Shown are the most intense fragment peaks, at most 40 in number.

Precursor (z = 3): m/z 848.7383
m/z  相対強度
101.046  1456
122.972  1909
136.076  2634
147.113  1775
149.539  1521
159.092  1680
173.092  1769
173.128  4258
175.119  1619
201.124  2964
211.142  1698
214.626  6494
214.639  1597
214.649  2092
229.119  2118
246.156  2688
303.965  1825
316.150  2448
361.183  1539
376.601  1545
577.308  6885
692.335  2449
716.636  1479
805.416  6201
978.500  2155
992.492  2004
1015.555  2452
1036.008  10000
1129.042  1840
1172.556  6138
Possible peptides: {"EASWSEDRPGTPESPLLDAPFSR": "90%"}
Mods: none | Calculated monoisotopic mass: 2543.1928 Da | Matched intensity: 57% | Bond coverage: 9 of 22 | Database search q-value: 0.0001 | Neutral mass: 2543.193 Da | Order not shown by the fragments: E1-A2, E6-S14, P15-L16, A19-S22
Ions assigned: 1036.008 y19(2+); 577.308 y5; 805.416 y7; 1172.556 y21(2+); 201.124 int LD-CO; 1015.555 y9; 692.335 y6; 229.119 int LD; 992.492 y18(2+); 1129.042 y20(2+); 173.092 a2; 211.142 int PL; 159.092 imm(W); 175.119 y1

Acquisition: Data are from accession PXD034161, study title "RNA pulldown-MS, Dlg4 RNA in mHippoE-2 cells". The biological source of the sample is Mus musculus. Sample conditions: strain: mHippoE-2; material: hippocampal cell line lysate; extract: RNA pulldown, streptavidin-agarose, biotin elution. Digestion of the proteins employed trypsin. Which instrument? Q Exactive HF.